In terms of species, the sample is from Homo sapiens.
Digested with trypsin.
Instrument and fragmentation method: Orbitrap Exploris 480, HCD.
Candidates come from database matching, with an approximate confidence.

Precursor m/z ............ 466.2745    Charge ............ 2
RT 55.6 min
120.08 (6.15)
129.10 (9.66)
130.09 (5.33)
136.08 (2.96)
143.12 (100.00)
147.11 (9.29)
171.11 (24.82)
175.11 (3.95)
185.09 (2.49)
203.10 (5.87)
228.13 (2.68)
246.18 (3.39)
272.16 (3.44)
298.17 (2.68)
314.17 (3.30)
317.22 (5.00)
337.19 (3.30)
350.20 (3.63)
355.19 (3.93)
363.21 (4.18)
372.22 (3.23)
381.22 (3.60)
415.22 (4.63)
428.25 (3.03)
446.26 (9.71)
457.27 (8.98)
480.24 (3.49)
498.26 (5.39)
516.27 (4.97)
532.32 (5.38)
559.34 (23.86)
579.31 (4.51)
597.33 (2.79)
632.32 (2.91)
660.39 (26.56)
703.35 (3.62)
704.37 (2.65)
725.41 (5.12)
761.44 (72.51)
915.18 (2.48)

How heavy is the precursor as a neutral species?
Neutral mass = 2 × (m/z − 1.00728) = 930.534 Da.

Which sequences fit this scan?
GITTIEAVK - confident, 99%

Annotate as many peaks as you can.
129.10  y1-H2O+
130.09  y1-NH3+
143.12  a2+
147.11  y1+
171.11  b2+
175.11  internal TT-CO
185.09  internal TT-H2O
203.10  internal TT
246.18  y2+
272.16  b3+
314.17  internal IEA
317.22  y3+
355.19  b4-H2O+
372.22  y7-H2O++
381.22  y7++
415.22  internal TIEA
428.25  y4-H2O+
446.26  y4+
457.27  prec-H2O++
559.34  y5+
597.33  b6-H2O+
660.39  y6+
761.44  y7+

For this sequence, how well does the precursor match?
Against the calculated m/z of 466.2766, the error is -4.5 ppm.